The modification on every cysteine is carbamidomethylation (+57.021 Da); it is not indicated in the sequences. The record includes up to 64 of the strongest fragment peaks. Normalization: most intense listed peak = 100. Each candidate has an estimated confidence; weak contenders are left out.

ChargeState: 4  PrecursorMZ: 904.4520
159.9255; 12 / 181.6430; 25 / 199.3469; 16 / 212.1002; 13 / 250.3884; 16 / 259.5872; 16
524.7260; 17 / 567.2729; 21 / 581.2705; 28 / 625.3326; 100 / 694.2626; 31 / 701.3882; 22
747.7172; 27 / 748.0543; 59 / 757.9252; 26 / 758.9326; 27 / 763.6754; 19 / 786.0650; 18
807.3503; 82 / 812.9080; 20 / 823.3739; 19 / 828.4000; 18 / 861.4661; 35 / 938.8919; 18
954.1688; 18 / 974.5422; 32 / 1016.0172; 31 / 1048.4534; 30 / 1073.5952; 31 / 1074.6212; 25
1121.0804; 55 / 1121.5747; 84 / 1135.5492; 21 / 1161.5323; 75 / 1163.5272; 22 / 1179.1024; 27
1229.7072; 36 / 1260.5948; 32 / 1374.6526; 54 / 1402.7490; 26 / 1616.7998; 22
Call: YDFHMLPSGLVNPNCQNLLGN(+0.98)GVVIHVPSFFK (0.85)
Molecular formula: C166H248N42O45S2
Precursor error: -1.7 ppm
Cleavages seen: 13 of 31
Organism: Saccharomyces cerevisiae
Precursor neutral mass: 3613.779 Da
Stretches of unproven order: Y1-M5, P7-G9, P13-L18, G20-N21, G22-V23, H26-V27, P28-K32
Ions assigned: 212.1002 (int(NP)) | 524.7260 (b9²⁺) | 581.2705 (b10²⁺) | 625.3326 (y5) | 694.2626 (b5) | 701.3882 (y13²⁺) | 747.7172 (y20³⁺) | 748.0543 (y20³⁺+i) | 757.9252 (y14²⁺) | 807.3503 (b6) | 861.4661 (y7) | 974.5422 (y8) | 1048.4534 (b9) | 1073.5952 (y9) | 1121.0804 (y20²⁺) | 1121.5747 (y20²⁺+i) | 1161.5323 (b10) | 1229.7072 (y11) | 1260.5948 (b11) | 1374.6526 (b12)

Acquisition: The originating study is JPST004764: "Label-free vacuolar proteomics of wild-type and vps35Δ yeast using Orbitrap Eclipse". The sample material stems from Saccharomyces cerevisiae. The study asks which proteins, especially retromer cargoes, accumulate in the vacuole when the retromer subunit Vps35 is missing. Vacuoles were isolated from wild-type and vps35 deletion budding yeast grown to stationary phase and compared by label-free proteomics. Sample conditions: strain: BY4741; material: isolated vacuoles; genotype: vps35 deletion; time: stationary phase. The proteins underwent trypsin digestion. Instrument used: Orbitrap Eclipse. Fragmentation used: HCD.